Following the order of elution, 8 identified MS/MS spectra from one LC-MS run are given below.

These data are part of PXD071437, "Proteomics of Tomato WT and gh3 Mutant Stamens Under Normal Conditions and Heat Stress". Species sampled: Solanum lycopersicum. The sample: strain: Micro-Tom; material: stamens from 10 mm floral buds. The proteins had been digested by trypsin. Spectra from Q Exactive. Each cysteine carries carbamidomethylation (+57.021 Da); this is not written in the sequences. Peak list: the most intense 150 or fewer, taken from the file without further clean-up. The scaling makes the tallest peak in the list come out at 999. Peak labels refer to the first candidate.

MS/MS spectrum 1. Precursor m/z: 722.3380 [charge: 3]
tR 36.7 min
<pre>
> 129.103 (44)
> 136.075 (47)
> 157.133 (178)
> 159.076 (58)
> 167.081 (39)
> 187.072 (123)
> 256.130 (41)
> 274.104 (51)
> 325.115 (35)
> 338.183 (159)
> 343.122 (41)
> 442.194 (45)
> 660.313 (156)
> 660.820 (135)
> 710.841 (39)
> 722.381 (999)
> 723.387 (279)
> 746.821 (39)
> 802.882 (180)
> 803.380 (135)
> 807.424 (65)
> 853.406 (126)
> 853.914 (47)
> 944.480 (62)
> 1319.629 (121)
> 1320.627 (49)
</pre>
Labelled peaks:
mz,ion
807.424,y8
944.480,y9 +H
1319.629,y12 +PYD
660.313,y12++
710.841,y13++ +T
802.882,y15++ +PS
853.406,y16++ +T
187.072,b2 +DA
274.104,b3 +S
343.122,b4-H2O
442.194,b5-H2O
159.076,a2
136.075,Imm-Y
660.820,y12++ isotope
803.380,y15++ isotope
853.914,y16++ isotope
1320.627,y12 isotope
Sequences that fit:
1) DASSVTPSTPYDHGAGHVNPR (confidence 90%)
Precursor error: -0.5 ppm; Matched intensity: 45%; Protein's organism: Solanum lycopersicum; Precursor neutral mass: 2163.992 Da

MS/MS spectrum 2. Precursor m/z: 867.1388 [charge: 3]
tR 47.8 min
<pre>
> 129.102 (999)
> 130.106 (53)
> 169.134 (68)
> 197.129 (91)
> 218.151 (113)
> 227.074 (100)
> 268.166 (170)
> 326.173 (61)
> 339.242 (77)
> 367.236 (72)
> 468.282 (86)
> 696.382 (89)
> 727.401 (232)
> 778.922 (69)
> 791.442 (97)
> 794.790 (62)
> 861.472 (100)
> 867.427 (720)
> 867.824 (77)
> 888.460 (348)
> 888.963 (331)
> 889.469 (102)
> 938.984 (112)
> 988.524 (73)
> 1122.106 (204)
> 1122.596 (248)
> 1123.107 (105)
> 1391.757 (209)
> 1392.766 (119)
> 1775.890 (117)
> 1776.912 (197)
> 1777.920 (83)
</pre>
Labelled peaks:
mz,ion
218.151,y2 +AK
727.401,y7
1391.757,y13
696.382,y13++
888.460,y17++
938.984,y18++ +T
988.524,y19++ +V
1122.106,y22++ +PVA
129.102,y1-H2O
268.166,b5-H2O++
861.472,precursor-NH3+++
169.134,internal PV-CO
197.129,internal PV
326.173,internal PVE
367.236,internal PVAV
468.282,internal PVAVT
130.106,y1-H2O isotope
888.963,y17++ isotope
889.469,y17++ 2nd isotope
1392.766,y13 isotope
Sequences that fit:
1) EVKPVAVTPEGTPVENPKPSPVEAK (confidence 90%)
Precursor error: +1.6 ppm; Matched intensity: 65%; Protein's organism: Solanum lycopersicum; Precursor neutral mass: 2598.395 Da

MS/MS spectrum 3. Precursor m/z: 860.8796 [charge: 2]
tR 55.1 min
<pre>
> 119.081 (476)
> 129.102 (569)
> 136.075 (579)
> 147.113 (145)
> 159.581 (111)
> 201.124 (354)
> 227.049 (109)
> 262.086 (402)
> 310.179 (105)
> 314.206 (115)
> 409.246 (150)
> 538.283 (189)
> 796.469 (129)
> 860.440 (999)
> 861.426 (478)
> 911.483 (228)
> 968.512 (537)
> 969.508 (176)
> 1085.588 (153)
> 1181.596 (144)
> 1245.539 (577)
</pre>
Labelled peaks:
mz,ion
147.113,y1 +K
409.246,y3 +YV
538.283,y4 +E
911.483,y7 +PYI
968.512,y8 +G
262.086,b2 +TC
129.102,y1-H2O
136.075,Imm-Y
969.508,y8 isotope
Sequences that fit:
1) TCSQM[Oxidation]EGPYIEYVK (confidence 90%)
Precursor error: -2.2 ppm; Matched intensity: 44%; Protein's organism: Solanum lycopersicum; Precursor neutral mass: 1719.745 Da

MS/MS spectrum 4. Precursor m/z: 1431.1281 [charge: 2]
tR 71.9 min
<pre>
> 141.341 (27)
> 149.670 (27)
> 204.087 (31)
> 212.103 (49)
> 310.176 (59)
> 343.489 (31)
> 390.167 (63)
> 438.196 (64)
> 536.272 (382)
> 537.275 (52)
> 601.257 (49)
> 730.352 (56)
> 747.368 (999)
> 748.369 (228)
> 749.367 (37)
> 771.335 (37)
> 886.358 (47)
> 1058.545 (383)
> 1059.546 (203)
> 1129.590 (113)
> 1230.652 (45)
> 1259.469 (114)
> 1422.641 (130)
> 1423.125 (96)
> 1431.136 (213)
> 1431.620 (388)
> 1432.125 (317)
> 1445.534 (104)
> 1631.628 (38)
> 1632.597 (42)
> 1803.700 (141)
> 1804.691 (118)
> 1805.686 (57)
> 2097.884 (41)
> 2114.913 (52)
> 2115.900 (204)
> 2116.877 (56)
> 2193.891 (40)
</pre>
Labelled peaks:
mz,ion
310.176,y2 +YK
536.272,y4 +PE
747.368,y6 +PN
1058.545,y9 +PTI
1129.590,y10 +A
771.335,b6
886.358,b7 +D
1259.469,b10 +EED
1445.534,b12 +GE
1631.628,b13 +W
1803.700,b15 +TA
212.103,internal PN
390.167,internal PEY
438.196,internal PNPE
537.275,y4 isotope
748.369,y6 isotope
749.367,y6 2nd isotope
1059.546,y9 isotope
1804.691,b15 isotope
1805.686,b15 2nd isotope
Sequences that fit:
1) KPEDWDDEEDGEWTAPTIPNPEYK (confidence 90%)
Precursor error: +2.3 ppm; Matched intensity: 64%; Protein's organism: Solanum lycopersicum; Precursor neutral mass: 2860.242 Da

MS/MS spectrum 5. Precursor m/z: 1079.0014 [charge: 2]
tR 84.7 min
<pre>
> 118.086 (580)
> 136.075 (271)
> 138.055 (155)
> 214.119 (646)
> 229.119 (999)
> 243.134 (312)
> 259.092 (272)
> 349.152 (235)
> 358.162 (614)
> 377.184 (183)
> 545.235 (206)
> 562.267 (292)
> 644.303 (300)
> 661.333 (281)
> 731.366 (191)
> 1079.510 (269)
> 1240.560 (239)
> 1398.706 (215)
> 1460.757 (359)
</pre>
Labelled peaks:
mz,ion
118.086,y1 +V
214.119,b2 +VN
377.184,b3 +Y
562.267,b5 +AN
661.333,b6 +V
1240.560,b11
229.119,y2-H2O
358.162,y3-H2O
545.235,b5-NH3
644.303,b6-NH3
243.134,internal EI
259.092,internal EE
349.152,internal NYA
136.075,Imm-Y
Sequences that fit:
1) VNYANVSTNNYALDEIEEV (confidence 90%)
Precursor error: -1.3 ppm; Matched intensity: 82%; Protein's organism: Solanum lycopersicum; Precursor neutral mass: 2155.988 Da

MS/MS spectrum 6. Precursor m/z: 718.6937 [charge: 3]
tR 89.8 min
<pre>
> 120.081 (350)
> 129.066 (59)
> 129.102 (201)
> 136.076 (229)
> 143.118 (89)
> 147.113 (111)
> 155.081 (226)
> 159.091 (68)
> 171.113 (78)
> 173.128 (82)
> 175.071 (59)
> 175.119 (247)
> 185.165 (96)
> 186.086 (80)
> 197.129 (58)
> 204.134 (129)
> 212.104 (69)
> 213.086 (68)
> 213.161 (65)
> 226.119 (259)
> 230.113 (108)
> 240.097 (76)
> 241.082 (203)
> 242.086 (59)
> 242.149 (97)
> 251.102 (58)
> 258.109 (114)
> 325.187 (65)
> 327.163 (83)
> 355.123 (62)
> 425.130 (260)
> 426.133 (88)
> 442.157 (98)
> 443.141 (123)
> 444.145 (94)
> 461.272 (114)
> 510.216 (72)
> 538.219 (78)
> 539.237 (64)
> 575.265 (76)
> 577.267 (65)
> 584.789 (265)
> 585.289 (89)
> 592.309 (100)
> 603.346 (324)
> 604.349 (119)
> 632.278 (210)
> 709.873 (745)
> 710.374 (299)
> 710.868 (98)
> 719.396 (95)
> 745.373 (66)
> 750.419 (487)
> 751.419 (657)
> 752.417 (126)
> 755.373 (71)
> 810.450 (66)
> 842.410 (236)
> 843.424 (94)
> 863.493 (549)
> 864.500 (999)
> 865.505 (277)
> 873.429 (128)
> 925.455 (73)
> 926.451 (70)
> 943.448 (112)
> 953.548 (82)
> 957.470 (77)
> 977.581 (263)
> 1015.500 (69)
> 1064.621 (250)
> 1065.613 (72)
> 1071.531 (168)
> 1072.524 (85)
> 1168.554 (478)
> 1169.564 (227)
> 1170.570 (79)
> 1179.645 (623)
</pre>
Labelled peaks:
mz,ion
147.113,y1 +K
204.134,y2 +G
461.272,y5 +GSI
592.309,y6 +M
755.373,y7 +Y
842.410,y8 +S
943.448,y9 +T
1071.531,y11 +GA
1168.554,y12 +P
584.789,y12++
171.113,b2 +VA
632.278,b5 +QWM[Oxidation]
745.373,b6 +L
873.429,b7 +Q
129.102,y1-H2O
925.455,y9-H2O
143.118,a2
212.104,internal GAT-H2O
226.119,internal PGA
230.113,internal GAT
575.265,internal QWM[Oxidation]L
136.076,Imm-Y
159.091,Imm-W
585.289,y12++ isotope
926.451,y9-H2O isotope
1169.564,y12 isotope
1170.570,y12 2nd isotope
Sequences that fit:
1) VAQWM[Oxidation]LQIPGATSYMGSIGK (confidence 99%)
Precursor error: -2.6 ppm; Matched intensity: 29%; Protein's organism: Solanum lycopersicum; Precursor neutral mass: 2153.059 Da

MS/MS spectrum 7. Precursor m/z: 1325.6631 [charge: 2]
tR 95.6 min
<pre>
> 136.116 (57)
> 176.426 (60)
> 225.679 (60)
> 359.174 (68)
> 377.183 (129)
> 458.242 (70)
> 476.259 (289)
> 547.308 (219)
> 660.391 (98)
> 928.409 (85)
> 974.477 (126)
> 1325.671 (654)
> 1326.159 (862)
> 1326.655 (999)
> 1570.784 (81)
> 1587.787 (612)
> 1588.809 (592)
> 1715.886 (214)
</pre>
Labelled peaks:
mz,ion
547.308,y5
660.391,y6 +I
1587.787,y14
1715.886,y15 +K
377.183,b4
1570.784,y14-NH3
359.174,b4-H2O
458.242,b5-H2O
Sequences that fit:
1) GATFVIDCAKPVEDNIMEIASLEK (confidence 90%)
Precursor error: +3.3 ppm; Matched intensity: 28%; Protein's organism: Solanum lycopersicum; Precursor neutral mass: 2649.312 Da

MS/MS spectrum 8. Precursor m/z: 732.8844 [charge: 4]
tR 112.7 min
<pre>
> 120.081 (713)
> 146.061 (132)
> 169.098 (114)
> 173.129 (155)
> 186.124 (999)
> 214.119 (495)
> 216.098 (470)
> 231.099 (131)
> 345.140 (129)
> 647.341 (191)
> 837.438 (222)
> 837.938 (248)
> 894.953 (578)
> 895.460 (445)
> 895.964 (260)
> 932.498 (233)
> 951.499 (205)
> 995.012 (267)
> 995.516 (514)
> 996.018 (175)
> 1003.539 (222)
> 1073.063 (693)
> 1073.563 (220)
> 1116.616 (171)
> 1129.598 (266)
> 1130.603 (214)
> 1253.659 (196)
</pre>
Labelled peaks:
mz,ion
647.341,y5
932.498,y7 +WV
1003.539,y8 +A
1116.616,y9 +L
1253.659,y10 +H
837.438,y14++
894.953,y15++ +D
951.499,y16++ +I
995.012,y17++ +S
1073.063,y19++ +GV
1129.598,y20++ +L
214.119,b2 +NV
186.124,a2
216.098,internal NT
231.099,internal TE
345.140,internal NTE
120.081,Imm-F
837.938,y14++ isotope
895.460,y15++ isotope
895.964,y15++ 2nd isotope
995.516,y17++ isotope
996.018,y17++ 2nd isotope
1073.563,y19++ isotope
Sequences that fit:
1) NVNTEILGVSIDSVFSHLAWVQTDRK (confidence 90%)
Precursor error: -1.9 ppm; Matched intensity: 93%; Protein's organism: Solanum lycopersicum; Precursor neutral mass: 2927.508 Da